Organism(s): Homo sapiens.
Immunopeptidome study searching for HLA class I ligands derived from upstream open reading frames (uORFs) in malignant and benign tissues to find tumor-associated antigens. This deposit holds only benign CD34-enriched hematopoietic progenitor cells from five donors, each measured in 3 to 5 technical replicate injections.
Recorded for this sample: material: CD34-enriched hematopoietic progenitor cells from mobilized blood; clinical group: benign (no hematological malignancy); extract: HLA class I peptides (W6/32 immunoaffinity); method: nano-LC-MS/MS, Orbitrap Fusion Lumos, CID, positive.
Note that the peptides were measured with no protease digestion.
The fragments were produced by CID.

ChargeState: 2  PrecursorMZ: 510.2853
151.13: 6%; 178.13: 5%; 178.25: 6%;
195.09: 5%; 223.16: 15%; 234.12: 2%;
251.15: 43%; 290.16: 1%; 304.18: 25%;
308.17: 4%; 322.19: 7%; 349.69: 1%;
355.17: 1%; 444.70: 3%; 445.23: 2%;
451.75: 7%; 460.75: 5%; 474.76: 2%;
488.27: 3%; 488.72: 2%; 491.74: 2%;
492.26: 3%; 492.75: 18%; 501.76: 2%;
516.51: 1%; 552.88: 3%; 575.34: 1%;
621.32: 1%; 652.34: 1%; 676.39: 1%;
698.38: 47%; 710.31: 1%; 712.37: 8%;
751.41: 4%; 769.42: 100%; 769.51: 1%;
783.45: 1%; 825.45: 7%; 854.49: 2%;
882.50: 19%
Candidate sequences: {"HLAPRTPEV": "99%"}
Mods: none
Calculated mass: 1018.5560 Da
Matched intensity: 74%
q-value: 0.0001
From protein: Transcription initiation factor TFIID subunit 4 (TAF4, O00268)
Measured neutral mass: 1018.556 Da
Residues the ladder does not order: P4-R5, P7-E8
What each peak is:
y4+ 445.23
y6+ 698.38
y6++ 349.69
y7+ 769.42
y8+ 882.50
b2+ 251.15
b3+ 322.19
b5+ 575.34
b6+ 676.39
b8++ 451.75
y7-H2O+ 751.41
b3-H2O+ 304.18
a2+ 223.16